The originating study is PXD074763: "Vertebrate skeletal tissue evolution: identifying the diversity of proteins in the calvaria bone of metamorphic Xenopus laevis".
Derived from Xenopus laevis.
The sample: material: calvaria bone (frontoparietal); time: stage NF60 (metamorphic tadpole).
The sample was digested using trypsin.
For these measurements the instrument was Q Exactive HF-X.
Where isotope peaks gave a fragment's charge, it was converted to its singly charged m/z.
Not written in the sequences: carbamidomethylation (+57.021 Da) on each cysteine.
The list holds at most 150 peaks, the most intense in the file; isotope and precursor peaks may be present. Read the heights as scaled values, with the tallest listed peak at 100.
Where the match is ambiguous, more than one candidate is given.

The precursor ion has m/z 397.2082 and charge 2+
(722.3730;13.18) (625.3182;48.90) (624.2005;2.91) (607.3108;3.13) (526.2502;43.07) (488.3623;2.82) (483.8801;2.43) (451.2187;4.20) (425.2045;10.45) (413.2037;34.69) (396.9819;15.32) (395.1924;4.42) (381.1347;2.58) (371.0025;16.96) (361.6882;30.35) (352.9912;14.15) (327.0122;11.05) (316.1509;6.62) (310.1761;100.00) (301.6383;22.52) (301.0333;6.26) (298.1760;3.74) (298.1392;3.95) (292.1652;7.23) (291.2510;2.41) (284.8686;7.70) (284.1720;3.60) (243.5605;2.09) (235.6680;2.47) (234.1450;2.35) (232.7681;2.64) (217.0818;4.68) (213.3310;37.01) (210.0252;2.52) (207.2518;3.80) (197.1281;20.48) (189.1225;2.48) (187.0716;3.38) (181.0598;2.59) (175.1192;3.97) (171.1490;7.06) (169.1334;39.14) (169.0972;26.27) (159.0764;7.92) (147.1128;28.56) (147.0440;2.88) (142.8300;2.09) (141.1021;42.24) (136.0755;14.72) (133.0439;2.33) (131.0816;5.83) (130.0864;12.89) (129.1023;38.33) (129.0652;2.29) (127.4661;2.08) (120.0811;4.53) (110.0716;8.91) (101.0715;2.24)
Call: APVTDYK (near certain)
Explained intensity: 70%; Bonds covered: 6 of 6; Measured neutral mass: 792.402 Da
Peak identities:
* 147.1128 = y1
* 310.1761 = y2
* 425.2045 = y3
* 526.2502 = y4
* 625.3182 = y5
* 722.3730 = y6
* 361.6882 = y6++
* 169.0972 = b2
* 129.1023 = y1-H2O
* 130.0864 = y1-NH3
* 292.1652 = y2-H2O
* 607.3108 = y5-H2O
* 141.1021 = a2
* 169.1334 = int(PV-CO)
* 197.1281 = int(PV)
* 217.0818 = int(TD)
* 298.1392 = int(VTD-H2O)
* 298.1760 = int(PVT)
* 316.1509 = int(VTD)
* 413.2037 = int(PVTD)
* 136.0755 = Y immonium